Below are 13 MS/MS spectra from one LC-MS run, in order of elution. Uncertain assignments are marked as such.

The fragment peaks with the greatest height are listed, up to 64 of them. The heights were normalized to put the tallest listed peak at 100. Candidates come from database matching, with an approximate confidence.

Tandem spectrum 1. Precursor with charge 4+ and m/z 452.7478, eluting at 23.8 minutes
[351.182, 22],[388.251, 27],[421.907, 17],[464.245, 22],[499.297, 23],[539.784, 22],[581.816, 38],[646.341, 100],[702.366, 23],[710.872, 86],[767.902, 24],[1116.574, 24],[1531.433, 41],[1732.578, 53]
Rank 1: GGVHIVKRDEAEEIAGK (prob. 60%) or other (prob. 40%)
Precursor neutral mass: 1806.962 Da
Explained peaks: b_4 (351.182), y_4 (388.251), y_5-H2O (499.297), b_11++ (581.816), y_6 (646.341), b_13++ (710.872)

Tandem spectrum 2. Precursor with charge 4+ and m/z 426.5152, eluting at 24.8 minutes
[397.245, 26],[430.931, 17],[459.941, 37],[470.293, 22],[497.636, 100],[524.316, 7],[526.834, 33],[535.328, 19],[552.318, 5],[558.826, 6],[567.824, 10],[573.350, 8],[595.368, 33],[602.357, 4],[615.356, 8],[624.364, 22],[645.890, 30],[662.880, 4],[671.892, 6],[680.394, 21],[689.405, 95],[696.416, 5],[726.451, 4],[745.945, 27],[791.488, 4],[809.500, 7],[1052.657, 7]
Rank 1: VILSTHLGRPKGVTPK (prob. 99%)
Chemical formula: C77H135N23O20
Precursor neutral mass: 1702.032 Da
Explained peaks: y_11+++ (397.245), y_12+++ (430.931), y_13+++ (459.941), y_9++ (470.293), y_14+++ (497.636), y_10++ (526.834), y_15+++ (535.328), y_11++ (595.368), y_12++ (645.890), y_13-H2O++ (680.394), y_13++ (689.405), y_7 (726.451), y_14++ (745.945), y_10 (1052.657)

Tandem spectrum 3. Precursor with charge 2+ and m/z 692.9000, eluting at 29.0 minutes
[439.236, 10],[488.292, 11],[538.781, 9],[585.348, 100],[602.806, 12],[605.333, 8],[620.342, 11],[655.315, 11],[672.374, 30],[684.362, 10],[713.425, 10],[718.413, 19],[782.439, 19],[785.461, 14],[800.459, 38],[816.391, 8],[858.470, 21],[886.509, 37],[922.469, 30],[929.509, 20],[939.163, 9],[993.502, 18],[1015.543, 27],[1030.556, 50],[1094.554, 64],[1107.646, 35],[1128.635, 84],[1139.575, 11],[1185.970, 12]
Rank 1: KQLETLSPPIMK (prob. 99%)
Chemical formula: C62H109N15O18S
Precursor neutral mass: 1383.785 Da
Explained peaks: int. PPIM (439.236), y_4 (488.292), y_5 (585.348), y_11-NH3++ (620.342), y_6 (672.374), b_6 (713.425), b_7-H2O (782.439), y_7 (785.461), b_7 (800.459), y_8 (886.509), y_9 (1015.543), b_10 (1107.646), y_10 (1128.635)

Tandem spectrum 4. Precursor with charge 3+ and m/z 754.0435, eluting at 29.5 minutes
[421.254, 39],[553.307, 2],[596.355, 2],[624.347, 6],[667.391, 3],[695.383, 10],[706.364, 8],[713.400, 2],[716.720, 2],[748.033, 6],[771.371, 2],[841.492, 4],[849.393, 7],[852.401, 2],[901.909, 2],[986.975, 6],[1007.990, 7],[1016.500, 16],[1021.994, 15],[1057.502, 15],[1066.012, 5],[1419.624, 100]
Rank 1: EVFAMRDPTQEDPREVAAAK (prob. 90%)
Chemical formula: C96H154N28O33S
Precursor neutral mass: 2259.109 Da
Explained peaks: y_8++ (421.254), int. PREVA (553.307), int. PREVAA (624.347), y_13++ (706.364), precursor-H2O+++ (748.033), y_8 (841.492), b_7 (849.393), y_18-NH3++ (1007.990), y_18++ (1016.500), b_18++ (1021.994), b_19++ (1057.502), b_12 (1419.624)

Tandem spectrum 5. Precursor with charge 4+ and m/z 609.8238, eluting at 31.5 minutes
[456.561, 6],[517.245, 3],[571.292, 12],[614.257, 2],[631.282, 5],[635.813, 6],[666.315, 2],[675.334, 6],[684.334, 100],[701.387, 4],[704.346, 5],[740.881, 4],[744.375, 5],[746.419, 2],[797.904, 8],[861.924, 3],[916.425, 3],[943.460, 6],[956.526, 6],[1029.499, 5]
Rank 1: LVLPQYQNIPESEIQESHRR (prob. 90%)
Chemical formula: C106H170N32O34
Precursor neutral mass: 2435.266 Da
Explained peaks: y_11+++ (456.561), int. PQYQ (517.245), y_9++ (571.292), int. PQYQN (631.282), y_10++ (635.813), y_11-H2O++ (675.334), y_11++ (684.334), y_17+++ (704.346), y_12++ (740.881), y_13++ (797.904), y_14++ (861.924), y_15++ (943.460), b_8 (956.526)

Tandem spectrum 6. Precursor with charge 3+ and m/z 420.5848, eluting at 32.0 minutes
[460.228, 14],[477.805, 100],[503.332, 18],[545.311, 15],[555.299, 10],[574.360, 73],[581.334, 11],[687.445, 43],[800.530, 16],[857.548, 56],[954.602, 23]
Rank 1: TGFPGLIAEVKK (prob. 90%)
Chemical formula: C59H98N14O16
Precursor neutral mass: 1258.733 Da
Explained peaks: b_5 (460.228), y_9++ (477.805), b_6-H2O (555.299), y_5 (574.360), int. PGLIAE (581.334), y_6 (687.445), y_7 (800.530), y_8 (857.548), y_9 (954.602)

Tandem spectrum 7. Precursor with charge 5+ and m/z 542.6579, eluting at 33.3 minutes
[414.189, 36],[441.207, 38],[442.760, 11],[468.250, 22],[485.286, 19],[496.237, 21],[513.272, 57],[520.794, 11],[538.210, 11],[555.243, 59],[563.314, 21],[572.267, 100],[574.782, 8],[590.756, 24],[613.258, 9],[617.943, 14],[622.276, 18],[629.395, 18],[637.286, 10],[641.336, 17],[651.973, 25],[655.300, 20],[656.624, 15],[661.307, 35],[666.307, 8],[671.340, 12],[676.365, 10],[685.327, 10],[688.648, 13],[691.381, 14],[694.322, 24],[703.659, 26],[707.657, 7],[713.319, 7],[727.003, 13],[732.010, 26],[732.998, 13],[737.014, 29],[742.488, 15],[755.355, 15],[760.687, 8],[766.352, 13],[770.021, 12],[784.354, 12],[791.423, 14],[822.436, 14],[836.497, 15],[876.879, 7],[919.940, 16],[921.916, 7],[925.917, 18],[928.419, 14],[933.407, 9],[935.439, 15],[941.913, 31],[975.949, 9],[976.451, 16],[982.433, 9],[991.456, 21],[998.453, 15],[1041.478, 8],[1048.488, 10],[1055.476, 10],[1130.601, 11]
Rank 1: unassigned
Precursor neutral mass: 2708.253 Da

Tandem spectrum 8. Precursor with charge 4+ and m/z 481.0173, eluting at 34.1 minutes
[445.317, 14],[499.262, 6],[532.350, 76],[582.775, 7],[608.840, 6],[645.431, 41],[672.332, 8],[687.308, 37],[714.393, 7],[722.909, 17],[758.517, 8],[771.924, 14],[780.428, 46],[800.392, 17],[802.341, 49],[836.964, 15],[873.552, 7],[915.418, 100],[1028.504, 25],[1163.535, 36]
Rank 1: TFLDARSEQDLLSGIKK (prob. 99%)
Chemical formula: C84H141N23O28
Precursor neutral mass: 1920.040 Da
Explained peaks: y_4 (445.317), y_5 (532.350), y_6 (645.431), y_13-NH3++ (714.393), y_13++ (722.909), y_7 (758.517), y_14-NH3++ (771.924), y_14++ (780.428), y_15++ (836.964), y_8 (873.552), b_10 (1163.535)

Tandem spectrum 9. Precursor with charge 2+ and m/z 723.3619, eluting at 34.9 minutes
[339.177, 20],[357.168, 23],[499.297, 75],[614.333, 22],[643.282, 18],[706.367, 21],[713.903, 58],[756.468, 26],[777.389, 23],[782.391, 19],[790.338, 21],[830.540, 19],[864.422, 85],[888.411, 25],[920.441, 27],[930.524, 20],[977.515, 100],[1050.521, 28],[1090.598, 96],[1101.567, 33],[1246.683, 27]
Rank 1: not identified
Precursor neutral mass: 1444.709 Da

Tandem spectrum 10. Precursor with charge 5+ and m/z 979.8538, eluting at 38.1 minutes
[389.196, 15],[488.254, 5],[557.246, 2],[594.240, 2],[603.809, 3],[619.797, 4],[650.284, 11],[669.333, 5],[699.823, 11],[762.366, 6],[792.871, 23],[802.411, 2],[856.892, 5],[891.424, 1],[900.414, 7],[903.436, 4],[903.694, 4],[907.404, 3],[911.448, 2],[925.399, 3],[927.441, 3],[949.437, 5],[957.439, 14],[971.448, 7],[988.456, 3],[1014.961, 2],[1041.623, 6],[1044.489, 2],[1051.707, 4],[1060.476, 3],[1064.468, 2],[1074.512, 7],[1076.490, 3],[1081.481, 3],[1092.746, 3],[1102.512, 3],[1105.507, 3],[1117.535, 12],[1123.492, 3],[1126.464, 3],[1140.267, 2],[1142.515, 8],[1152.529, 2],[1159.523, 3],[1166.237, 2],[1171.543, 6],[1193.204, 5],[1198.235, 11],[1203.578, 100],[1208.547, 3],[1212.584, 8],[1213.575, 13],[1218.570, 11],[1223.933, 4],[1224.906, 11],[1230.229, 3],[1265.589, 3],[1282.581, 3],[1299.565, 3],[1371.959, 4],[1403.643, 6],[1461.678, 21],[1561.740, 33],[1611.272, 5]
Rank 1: not identified
Precursor neutral mass: 4894.233 Da

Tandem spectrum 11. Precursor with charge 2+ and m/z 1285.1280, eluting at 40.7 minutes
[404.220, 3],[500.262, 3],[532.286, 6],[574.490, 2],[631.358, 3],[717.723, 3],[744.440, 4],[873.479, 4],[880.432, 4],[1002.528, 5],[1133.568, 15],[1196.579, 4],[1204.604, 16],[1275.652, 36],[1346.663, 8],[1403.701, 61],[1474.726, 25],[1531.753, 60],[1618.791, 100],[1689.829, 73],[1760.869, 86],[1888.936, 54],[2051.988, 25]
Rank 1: MVVSTYQAASGAGAAAMEELVQQTR (prob. 99%)
Chemical formula: C107H177N31O38S2
Precursor neutral mass: 2568.241 Da
Explained peaks: b_5-H2O (500.262), y_4 (532.286), y_5 (631.358), y_6 (744.440), y_7 (873.479), b_8 (880.432), y_8 (1002.528), y_9 (1133.568), y_10 (1204.604), y_11 (1275.652), y_12 (1346.663), y_13 (1403.701), y_14 (1474.726), y_15 (1531.753), y_16 (1618.791), y_17 (1689.829), y_18 (1760.869), y_19 (1888.936), y_20 (2051.988)

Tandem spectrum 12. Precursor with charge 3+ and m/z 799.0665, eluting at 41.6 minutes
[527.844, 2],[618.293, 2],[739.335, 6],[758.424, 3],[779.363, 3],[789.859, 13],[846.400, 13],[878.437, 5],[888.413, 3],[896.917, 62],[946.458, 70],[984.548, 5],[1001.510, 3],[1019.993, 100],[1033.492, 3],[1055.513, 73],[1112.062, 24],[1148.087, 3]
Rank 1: TALAFVTLTNEGEREFMFYR (prob. 90%)
Chemical formula: C109H163N27O32S
Precursor neutral mass: 2394.178 Da
Explained peaks: y_11++ (739.335), y_12++ (789.859), y_13++ (846.400), y_14-NH3++ (888.413), y_14++ (896.917), y_15++ (946.458), y_16++ (1019.993), y_17++ (1055.513), y_18++ (1112.062)

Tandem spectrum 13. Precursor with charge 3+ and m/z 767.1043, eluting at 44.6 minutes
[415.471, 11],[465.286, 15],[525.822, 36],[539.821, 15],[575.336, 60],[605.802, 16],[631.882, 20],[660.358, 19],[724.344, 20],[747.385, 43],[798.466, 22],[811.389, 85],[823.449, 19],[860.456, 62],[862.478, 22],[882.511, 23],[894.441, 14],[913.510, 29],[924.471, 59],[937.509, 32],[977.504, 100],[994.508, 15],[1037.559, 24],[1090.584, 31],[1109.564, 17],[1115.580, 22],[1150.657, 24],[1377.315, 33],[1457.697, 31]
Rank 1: IVLENKANPVALLLSSAM[Oxidation]MLR (prob. 50%) or IVLENKANPVALLLSSAMM[Oxidation]LR (prob. 40%)
The site of the modification is ambiguous.
Precursor neutral mass: 2298.291 Da
Explained peaks (first sequence): b_10++ (539.821), b_11++ (575.336), b_12++ (631.882), y_6-CH4SO (660.358), y_7-CH4SO (747.385), y_7 (811.389), b_8 (882.511), y_8 (924.471), y_9 (1037.559)
Probable second peptide in the scan: IITHPNFNGNTLDNDIM[Oxidation]LIK (3+, m/z 767.07): b_4 (465.286), b_7 (823.449), y_7 (862.478), y_8 (977.504), y_9 (1090.584)

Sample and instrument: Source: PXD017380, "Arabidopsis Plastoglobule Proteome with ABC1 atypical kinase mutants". The sample originates from Arabidopsis thaliana. Sample details: strain: Col-0; time: 2.5 weeks growth; medium: soil, 16 hour photoperiod. Protein digestion was performed with trypsin. The instrument was Q Exactive.